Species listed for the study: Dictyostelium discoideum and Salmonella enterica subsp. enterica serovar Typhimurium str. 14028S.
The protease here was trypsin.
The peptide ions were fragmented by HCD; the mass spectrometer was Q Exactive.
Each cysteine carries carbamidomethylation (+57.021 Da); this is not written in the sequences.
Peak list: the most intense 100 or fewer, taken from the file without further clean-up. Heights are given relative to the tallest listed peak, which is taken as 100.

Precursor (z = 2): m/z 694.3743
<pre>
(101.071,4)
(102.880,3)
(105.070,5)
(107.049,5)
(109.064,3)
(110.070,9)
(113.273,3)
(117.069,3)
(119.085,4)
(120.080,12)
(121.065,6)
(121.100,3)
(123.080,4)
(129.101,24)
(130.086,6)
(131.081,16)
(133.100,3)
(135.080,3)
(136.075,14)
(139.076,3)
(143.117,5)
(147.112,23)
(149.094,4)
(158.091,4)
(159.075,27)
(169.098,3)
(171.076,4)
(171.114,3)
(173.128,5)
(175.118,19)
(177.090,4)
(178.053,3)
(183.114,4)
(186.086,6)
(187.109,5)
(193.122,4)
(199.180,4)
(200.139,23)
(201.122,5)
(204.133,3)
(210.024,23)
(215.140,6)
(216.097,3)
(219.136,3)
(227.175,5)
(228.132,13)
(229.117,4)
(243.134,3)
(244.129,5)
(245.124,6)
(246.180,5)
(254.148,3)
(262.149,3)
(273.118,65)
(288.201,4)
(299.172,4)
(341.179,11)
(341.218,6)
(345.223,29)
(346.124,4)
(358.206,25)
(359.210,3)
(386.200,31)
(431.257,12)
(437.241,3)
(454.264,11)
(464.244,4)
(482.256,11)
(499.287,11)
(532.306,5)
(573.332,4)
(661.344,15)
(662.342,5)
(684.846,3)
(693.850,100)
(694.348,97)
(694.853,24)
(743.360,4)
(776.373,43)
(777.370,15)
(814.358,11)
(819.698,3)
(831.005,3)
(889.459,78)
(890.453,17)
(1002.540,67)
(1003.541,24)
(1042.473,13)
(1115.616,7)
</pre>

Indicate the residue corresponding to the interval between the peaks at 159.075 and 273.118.
The interval measures 114.043 and matches asparagine (N), residue mass 114.043.

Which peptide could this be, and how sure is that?
SANILLDETGQVK 0.99

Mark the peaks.
immonium Q: 101.071
y1-H2O: 129.101
y1-NH3: 130.086
a2: 131.081
y1: 147.112
AN-CO internal: 158.091
b2: 159.075
AN internal: 186.086
IL-CO internal: 199.180
NI-CO internal: 200.139
LD-CO internal: 201.122
IL internal: 227.175
NI internal: 228.132
LD internal: 229.117
a3: 245.124
y2: 246.180
b3: 273.118
ANI internal: 299.172
NIL internal: 341.218
DET internal: 346.124
a4: 358.206
a4 13C: 359.210
b4: 386.200
y4: 431.257
b5-NH3: 482.256
b5: 499.287
y5: 532.306
y6: 661.344
y6 13C: 662.342
y7: 776.373
y7 13C: 777.370
y8: 889.459
y9: 1002.540
y9 13C: 1003.541
y10: 1115.616

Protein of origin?
Serine/threonine-protein kinase pakH (pakH-1, Q556S2, Dictyostelium discoideum), residues 166 to 178.